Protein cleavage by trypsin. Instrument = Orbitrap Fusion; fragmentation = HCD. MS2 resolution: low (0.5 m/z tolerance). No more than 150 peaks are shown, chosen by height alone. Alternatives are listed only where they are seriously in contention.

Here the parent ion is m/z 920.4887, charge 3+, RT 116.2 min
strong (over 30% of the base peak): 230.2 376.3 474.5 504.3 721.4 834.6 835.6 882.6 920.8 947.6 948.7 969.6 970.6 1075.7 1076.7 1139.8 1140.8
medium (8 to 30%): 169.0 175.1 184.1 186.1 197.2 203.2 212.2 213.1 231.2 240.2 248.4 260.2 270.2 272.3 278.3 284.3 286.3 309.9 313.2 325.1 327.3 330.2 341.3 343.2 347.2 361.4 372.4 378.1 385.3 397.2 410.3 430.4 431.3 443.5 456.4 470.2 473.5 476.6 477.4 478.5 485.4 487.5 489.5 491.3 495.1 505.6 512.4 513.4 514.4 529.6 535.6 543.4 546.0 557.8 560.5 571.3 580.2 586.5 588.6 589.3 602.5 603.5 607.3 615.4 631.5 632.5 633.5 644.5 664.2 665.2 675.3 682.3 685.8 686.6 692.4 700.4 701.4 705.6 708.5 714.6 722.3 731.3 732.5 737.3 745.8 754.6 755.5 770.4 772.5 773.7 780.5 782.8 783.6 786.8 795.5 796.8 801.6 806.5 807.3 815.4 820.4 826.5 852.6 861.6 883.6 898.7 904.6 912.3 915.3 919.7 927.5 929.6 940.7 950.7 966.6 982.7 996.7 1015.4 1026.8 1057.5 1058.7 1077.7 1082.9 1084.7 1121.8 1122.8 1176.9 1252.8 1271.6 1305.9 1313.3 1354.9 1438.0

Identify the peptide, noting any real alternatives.
[+229.1629]-FDDGGLLQTETTLGLSSYQQK[+229.1629] [99%]

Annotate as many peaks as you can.
y1 376.3
y2 504.3
y3 632.5
y4 795.5
y5 882.6
y6 969.6
y8 1139.8
y9 1252.8
b3 607.3
b5 721.4
b6 834.6
b7 947.6
b8 1075.7
b12++ 754.6
b7++ or b2-H2O 474.5
b5 13C 722.3
b6 13C 835.6
y5 13C 883.6
y6 13C 970.6
b8 13C 1076.7
y8 13C 1140.8